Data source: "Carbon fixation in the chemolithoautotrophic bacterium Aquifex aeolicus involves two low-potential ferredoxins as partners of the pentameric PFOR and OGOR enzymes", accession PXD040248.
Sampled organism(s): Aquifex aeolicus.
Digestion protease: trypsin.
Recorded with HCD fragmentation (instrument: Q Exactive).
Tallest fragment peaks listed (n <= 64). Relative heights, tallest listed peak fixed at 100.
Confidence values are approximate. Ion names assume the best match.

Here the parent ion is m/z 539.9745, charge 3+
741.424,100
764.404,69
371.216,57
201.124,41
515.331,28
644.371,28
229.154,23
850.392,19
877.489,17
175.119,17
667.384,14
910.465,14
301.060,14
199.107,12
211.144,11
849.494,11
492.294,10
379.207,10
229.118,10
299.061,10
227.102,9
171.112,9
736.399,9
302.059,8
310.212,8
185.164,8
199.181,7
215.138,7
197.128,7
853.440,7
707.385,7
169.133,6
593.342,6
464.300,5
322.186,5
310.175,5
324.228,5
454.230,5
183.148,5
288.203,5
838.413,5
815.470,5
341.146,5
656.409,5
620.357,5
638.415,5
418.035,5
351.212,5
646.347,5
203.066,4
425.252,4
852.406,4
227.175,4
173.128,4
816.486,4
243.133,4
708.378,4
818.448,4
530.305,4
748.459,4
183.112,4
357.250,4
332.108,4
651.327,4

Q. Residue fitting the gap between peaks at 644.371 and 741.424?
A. The observed gap, 97.053, agrees with the residue mass of proline (P), 97.053.

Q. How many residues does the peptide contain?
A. It contains 16 residues.

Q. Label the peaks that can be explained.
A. 741.424 = y(6) | 764.404 = b(9) | 371.216 = y(6)++ | 515.331 = y(4) | 644.371 = y(5) | 877.489 = b(10) | 175.119 = y(1) | 199.107 = internal-PE-CO | 211.144 = internal-IP | 849.494 = a(10) | 492.294 = b(5) | 379.207 = b(4) | 227.102 = internal-PE | 171.112 = b(2) | 199.181 = internal-LI-CO | 215.138 = internal-IT | 197.128 = internal-IT-H2O | 707.385 = b(8) | 593.342 = b(6) | 464.300 = a(5) | 322.186 = internal-IAH | 454.230 = internal-IPEN | 183.148 = internal-IP-CO | 288.203 = y(2) | 341.146 = internal-PEN | 620.357 = y(12)++ | 351.212 = a(4) | 227.175 = internal-LI

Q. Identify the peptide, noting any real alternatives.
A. GIAHITGGGIPENLIR
Reliability: 99%

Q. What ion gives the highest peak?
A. At m/z 741.424 the ion is y(6), which denotes the last 6 residues (PENLIR), charge 1+.

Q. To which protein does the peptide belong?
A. Phosphoribosylformylglycinamidine cyclo-ligase (purM, O66968), residues 236 to 251.

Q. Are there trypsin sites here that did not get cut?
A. No site was missed.

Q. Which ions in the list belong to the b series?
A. b2, b4, b5, b6, b8, b9 and b10.